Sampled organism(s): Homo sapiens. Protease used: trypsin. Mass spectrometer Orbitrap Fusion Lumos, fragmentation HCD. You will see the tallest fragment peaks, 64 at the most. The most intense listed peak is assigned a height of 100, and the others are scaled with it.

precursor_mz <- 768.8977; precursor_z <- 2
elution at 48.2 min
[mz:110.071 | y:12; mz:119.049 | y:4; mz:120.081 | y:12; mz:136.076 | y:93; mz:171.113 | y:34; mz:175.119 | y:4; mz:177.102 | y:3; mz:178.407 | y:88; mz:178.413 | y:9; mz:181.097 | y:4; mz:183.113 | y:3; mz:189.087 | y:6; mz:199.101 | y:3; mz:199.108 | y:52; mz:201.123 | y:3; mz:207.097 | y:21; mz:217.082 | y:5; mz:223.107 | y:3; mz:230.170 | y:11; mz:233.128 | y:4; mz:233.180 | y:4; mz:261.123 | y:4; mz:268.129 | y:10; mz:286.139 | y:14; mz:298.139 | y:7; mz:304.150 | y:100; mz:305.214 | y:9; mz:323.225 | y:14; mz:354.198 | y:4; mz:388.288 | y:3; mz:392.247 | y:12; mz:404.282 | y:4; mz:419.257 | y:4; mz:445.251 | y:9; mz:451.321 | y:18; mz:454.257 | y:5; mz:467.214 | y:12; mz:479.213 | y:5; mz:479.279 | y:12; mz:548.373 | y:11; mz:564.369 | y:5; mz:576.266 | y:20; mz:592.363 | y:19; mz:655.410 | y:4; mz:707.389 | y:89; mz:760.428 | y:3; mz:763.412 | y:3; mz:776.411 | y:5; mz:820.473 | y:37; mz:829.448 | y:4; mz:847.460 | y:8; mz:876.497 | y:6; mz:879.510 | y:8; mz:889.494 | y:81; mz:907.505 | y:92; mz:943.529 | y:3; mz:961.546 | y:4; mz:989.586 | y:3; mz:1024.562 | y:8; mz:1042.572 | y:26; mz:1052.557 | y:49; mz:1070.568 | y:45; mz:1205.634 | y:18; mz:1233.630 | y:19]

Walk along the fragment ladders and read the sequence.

With m/z 768.8977 and charge 2+, the precursor has a neutral mass of 1535.781 Da.

We read the y series from the C-terminus, starting from water plus a proton (19.018):
y2 207.097: +188.079 = a gap (could be G + M, or S + T, in either order)
y3 304.150: +97.053 = P
y4 467.214: +163.064 = Y
Last y ion to MH+: 1069.57 = a gap of unknown composition

b ladder, starting at 1.007 for a proton, read from the N-terminus:
b1 392.247: +391.240 = S with the terminal +304.21
b2 479.279: +87.032 = S
b3 592.363: +113.084 = L/I
b4 707.389: +115.026 = D
b5 820.473: +113.084 = L/I
b6 907.505: +87.032 = S
b7 1070.568: +163.063 = Y
b8 1233.630: +163.062 = Y
Delta mass, final b ion to full peptide (MH+ minus water): 285.15 = a gap (could be E + R, or V + W, in either order)

What the steps support is [+304.2071]-SSLDLSYYP<gap 188.079>; they leave the rest open. Mass does not tell L from I, so L stands for either.

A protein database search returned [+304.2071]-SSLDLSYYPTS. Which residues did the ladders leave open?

188.079 = TS (calculated 188.080)
The peptide's calculated mass is 1535.768 Da.

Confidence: high, 90%
Explained peaks: immonium Y at 136.076, internal PT-CO at 171.113, internal PT-H2O at 181.097, internal SL-H2O at 183.113, y(2)-H2O+ at 189.087, internal PT at 199.108, internal SL at 201.123, y(2)+ at 207.097, internal YP-CO at 233.128, internal YP at 261.123, y(3)-H2O+ at 286.139, y(3)+ at 304.150, whole tag at 305.214, b(1)+ at 392.247, y(4)+ at 467.214, internal DLSY at 479.213, b(2)+ at 479.279, a(3)+ at 564.369, b(3)+ at 592.363, b(4)+ at 707.389, b(5)+ at 820.473, a(6)+ at 879.510, b(6)-H2O+ at 889.494, b(6)+ at 907.505, a(7)+ at 1042.572, b(7)-H2O+ at 1052.557, b(7)+ at 1070.568, a(8)+ at 1205.634, b(8)+ at 1233.630